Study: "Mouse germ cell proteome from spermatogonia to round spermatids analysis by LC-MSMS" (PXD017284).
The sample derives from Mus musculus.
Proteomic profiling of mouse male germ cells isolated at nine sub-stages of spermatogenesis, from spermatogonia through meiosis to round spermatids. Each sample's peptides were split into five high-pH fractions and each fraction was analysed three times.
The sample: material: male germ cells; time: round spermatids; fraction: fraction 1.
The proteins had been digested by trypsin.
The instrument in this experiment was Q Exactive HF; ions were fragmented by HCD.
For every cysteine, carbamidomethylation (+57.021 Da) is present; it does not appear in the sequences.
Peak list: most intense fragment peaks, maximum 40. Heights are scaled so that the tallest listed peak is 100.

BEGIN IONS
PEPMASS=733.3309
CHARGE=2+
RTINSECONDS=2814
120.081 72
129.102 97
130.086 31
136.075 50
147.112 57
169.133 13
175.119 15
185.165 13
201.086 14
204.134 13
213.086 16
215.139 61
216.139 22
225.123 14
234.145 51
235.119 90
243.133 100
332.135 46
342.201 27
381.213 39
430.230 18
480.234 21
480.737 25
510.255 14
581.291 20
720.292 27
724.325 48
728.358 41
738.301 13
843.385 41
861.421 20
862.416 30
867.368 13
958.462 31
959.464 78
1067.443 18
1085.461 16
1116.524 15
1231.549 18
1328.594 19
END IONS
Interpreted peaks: imm(F) = 120.081, y1-H2O = 129.102, y1-NH3 = 130.086, y1 = 147.112, int AE = 201.086, int PD = 213.086, y2 = 234.145, b2 = 235.119, b3-H2O = 332.135, y3 = 381.213, y4 = 510.255, y5 = 581.291, b7-H2O = 720.292, p-H2O 2+ = 724.325, y6 = 728.358, b7 = 738.301, y7 = 843.385, b8-H2O = 867.368, b10-H2O = 1067.443, b10 = 1085.461, y10 = 1116.524, y11 = 1231.549, y12 = 1328.594
Ranked matches:
* HPDSSVN(deam)FAEFSK, probability 0.99
Calculated mass: 1464.6521 Da
Share of listed intensity explained: 60%
Cleavages seen: 10 of 12
Protein: High mobility group protein B2 (Hmgb2, P30681)
Species: Mus musculus
Observed mass: 1464.647 Da